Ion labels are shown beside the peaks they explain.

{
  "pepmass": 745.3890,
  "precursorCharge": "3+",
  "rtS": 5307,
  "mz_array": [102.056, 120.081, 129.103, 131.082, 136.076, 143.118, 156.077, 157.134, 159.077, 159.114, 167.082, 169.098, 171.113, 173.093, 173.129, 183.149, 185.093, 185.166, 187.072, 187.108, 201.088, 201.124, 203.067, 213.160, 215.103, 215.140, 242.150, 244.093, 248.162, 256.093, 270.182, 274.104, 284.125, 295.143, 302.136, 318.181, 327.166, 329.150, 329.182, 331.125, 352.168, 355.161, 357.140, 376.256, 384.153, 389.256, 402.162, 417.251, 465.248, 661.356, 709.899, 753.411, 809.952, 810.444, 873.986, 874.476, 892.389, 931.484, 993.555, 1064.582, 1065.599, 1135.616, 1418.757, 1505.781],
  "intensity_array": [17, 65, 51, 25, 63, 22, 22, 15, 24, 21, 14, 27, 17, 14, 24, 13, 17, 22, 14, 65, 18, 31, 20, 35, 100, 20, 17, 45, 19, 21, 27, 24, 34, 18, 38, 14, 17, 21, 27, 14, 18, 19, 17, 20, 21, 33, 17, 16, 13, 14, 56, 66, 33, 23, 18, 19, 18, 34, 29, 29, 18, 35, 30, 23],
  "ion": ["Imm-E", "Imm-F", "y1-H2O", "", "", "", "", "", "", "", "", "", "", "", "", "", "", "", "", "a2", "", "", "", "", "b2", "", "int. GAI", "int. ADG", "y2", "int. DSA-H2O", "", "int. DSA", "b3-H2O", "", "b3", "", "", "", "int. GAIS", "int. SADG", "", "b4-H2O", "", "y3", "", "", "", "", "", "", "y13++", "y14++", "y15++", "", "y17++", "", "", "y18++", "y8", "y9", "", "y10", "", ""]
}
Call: VDSADGAISPSVAAFDELLKTK
Match probability: 0.99
PTMs: none
Calculated monoisotopic mass: 2233.1478 Da
Precursor mass error: -1.2 ppm
Cleavages seen: 12 of 21
Species: Marchantia polymorpha
Neutral mass: 2233.145 Da

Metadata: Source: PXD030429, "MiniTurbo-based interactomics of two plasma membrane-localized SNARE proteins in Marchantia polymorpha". The biological source of the sample is Marchantia polymorpha. The enzyme used for digestion was trypsin. Acquisition details: instrument Q Exactive, fragmentation HCD.